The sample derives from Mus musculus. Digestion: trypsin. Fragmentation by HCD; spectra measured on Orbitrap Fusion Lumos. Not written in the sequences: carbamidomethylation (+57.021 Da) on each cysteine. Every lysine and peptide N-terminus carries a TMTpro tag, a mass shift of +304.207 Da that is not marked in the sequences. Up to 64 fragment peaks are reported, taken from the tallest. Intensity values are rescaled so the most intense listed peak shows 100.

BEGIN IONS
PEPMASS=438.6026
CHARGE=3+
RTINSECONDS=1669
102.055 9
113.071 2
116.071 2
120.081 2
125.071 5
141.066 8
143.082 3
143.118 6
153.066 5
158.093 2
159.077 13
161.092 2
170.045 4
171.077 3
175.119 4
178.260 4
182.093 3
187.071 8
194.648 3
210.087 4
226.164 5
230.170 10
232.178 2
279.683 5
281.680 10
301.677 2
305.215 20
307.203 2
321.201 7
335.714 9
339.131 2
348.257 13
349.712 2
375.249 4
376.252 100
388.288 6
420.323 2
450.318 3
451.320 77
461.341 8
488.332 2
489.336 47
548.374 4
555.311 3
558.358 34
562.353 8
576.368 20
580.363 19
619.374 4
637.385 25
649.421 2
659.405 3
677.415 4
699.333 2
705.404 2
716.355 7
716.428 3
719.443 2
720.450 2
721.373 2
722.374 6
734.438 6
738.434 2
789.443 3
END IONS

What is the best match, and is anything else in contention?
ALSTGEK
Confidence: 99%

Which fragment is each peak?
ion	m/z
y1	451.320
y1(2+)	226.164
y2	580.363
y3	637.385
y4	738.434
b1	376.252
b2	489.336
b3	576.368
b4	677.415
b5	734.438
y2-H2O	562.353
y2-H2O(2+)	281.680
y3-H2O	619.374
b3-H2O	558.358
b4-H2O	659.405
b5-H2O	716.428
a1	348.257
a2	461.341
a3	548.374
a4	649.421
internal TG-H2O	141.066
internal TG	159.077
internal GE	187.071
imm E	102.055
intact tag	305.215

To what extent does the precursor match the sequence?
Theory gives m/z 438.6022; the error is then +0.9 ppm.